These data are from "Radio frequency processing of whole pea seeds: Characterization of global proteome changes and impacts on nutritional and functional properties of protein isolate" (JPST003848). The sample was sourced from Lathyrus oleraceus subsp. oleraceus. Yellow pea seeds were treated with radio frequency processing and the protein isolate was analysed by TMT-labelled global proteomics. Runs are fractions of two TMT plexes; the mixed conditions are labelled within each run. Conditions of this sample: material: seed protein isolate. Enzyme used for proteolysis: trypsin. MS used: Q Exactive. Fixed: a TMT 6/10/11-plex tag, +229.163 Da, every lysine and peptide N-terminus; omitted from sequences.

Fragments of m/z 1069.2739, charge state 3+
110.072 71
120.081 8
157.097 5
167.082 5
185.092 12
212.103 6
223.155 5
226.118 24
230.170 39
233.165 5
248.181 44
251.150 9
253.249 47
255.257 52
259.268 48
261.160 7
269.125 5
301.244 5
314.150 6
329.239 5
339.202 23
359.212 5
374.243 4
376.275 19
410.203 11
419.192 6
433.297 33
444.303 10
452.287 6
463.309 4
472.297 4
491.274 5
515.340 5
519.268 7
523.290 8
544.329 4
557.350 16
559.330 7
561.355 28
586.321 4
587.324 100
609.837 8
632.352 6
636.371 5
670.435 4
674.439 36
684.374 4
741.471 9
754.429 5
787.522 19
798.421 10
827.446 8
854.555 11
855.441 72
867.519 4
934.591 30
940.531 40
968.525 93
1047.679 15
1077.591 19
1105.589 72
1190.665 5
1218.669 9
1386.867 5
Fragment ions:
110.07: Imm-H
120.08: Imm-F
157.10: PS-CO internal
167.08: PS-H2O internal
185.09: PS internal
212.10: PN internal
223.16: LH-CO internal
226.12: PQ internal
230.17: intact tag
233.17: IF-CO internal
251.15: LH internal
261.16: IF internal
269.13: PNG internal
339.20: PQL internal
359.21: b1
374.24: LIF internal
376.28: y1
410.20: PSPQ internal
419.19: PSFS internal
433.30: y2
444.30: a2
452.29: PQLI internal
472.30: b2
519.27: PNGLH internal
523.29: PSPQL internal
544.33: y3-NH3
559.33: a3
561.36: y3
587.32: b3
609.84: b9^2
632.35: PNGLHL internal
636.37: PSPQLI internal
674.44: y4
684.37: b4
787.52: y5
798.42: b5
827.45: a6
855.44: b6
934.59: y6
940.53: a7
968.53: b7
1047.68: y7
1077.59: a8
1105.59: b8
1190.67: a9
1218.67: b9
Ranked matches:
  T[+27.9949]IDPNGLHLPSFSPSPQLIFIIQGK | 90%
Mods: formylation on T1
Chemical formula: C144[13C]8H239N33[15N]2O40
Mass error: +1.4 ppm
Intensity explained: 77%
Bonds covered: 16 of 24
Stretches of unproven order: P10-L18